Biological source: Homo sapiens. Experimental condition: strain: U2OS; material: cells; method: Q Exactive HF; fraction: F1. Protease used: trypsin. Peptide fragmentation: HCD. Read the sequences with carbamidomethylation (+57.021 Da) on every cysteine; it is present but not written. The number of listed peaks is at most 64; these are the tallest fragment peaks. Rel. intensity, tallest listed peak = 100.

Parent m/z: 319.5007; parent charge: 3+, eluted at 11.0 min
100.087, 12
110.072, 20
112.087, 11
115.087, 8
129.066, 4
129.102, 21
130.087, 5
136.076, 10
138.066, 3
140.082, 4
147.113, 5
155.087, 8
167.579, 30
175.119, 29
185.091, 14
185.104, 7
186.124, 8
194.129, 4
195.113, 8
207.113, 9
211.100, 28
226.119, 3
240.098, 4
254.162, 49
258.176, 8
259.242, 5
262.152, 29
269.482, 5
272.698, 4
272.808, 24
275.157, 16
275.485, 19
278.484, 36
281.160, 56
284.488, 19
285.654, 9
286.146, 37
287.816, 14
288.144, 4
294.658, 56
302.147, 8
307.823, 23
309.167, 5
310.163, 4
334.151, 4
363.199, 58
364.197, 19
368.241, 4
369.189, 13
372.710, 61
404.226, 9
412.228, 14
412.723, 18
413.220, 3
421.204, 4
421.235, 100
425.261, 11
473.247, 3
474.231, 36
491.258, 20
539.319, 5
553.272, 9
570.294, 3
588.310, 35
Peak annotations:
m/z 175.119: y1 +R
m/z 262.152: y2 +S
m/z 363.199: y3 +T
m/z 491.258: y4 +Q
m/z 588.310: y5 +P
m/z 294.658: y5^2+
m/z 372.710: y6^2+ +R
m/z 421.235: y7^2+ +P
m/z 281.160: y7^3+
m/z 369.189: b3 +DPR
m/z 473.247: y4-H2O
m/z 474.231: y4-NH3
m/z 570.294: y5-H2O
m/z 285.654: y5-H2O^2+
m/z 286.146: y5-NH3^2+
m/z 364.197: y6-NH3^2+
m/z 412.228: y7-H2O^2+
m/z 412.723: y7-NH3^2+
m/z 185.091: a2
m/z 226.119: int(PQ)
m/z 254.162: int(PR)
m/z 112.087: R-NH3 immonium
Proposed peptide: DPRPQTSR
Probability: 99%
Modifications: none
Molecular formula: C38H65N15O14
Calculated mass: 955.4835 Da
Precursor mass error: -3.4 ppm
Matched intensity: 60%
Organism: Homo sapiens
Observed mass: 955.480 Da